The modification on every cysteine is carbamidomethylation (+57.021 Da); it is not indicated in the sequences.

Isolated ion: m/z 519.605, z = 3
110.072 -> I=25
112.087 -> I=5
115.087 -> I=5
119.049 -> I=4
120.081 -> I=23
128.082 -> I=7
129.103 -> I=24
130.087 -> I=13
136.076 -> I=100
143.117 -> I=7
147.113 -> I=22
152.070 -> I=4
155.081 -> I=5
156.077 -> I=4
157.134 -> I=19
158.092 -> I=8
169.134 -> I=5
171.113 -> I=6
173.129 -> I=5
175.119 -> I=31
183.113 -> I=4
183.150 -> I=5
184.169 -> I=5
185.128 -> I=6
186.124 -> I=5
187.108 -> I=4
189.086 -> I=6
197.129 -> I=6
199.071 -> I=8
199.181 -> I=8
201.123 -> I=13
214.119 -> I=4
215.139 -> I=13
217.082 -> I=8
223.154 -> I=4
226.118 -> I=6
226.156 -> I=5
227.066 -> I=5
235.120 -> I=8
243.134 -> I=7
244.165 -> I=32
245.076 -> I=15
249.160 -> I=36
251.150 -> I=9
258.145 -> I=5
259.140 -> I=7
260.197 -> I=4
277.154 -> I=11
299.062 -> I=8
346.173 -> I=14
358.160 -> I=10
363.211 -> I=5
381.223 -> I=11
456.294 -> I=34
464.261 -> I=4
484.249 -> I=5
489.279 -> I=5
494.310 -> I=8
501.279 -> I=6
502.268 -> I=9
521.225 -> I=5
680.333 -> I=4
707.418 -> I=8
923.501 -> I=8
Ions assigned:
mz,ion
110.07,imm(H)
129.10,y1-H2O
130.09,y1-NH3
136.08,imm(Y)
147.11,y1
226.16,y2-H2O
244.17,y2
249.16,a2
277.15,b2
358.16,internal LED
381.22,y3
464.26,internal NVIH
494.31,y4
521.23,b4
707.42,y6
923.50,y8
Suggested sequence: YLEDLSENVIHPK (very strong)
Modified residues: none
Calculated mass: 1555.7882 Da
Share of listed intensity explained: 45%
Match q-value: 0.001
From protein: Spindle and kinetochore-associated protein 2 (CELE_F35H10.6, Q20070)
Order not fixed by the main ion series: Y1-L2, E3-D4, S6-E7, N8-V9

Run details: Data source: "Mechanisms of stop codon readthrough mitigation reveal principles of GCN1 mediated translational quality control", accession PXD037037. Organisms in this study: Caenorhabditis elegans and Homo sapiens. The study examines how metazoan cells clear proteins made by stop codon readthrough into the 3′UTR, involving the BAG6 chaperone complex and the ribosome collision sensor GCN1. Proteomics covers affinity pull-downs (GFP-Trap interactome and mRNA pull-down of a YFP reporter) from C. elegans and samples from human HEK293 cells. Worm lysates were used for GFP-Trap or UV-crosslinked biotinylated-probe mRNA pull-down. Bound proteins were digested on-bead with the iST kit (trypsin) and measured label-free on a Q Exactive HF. Proteolysis was carried out with trypsin. Peptides were fragmented with HCD and the spectra were recorded on Q Exactive HF.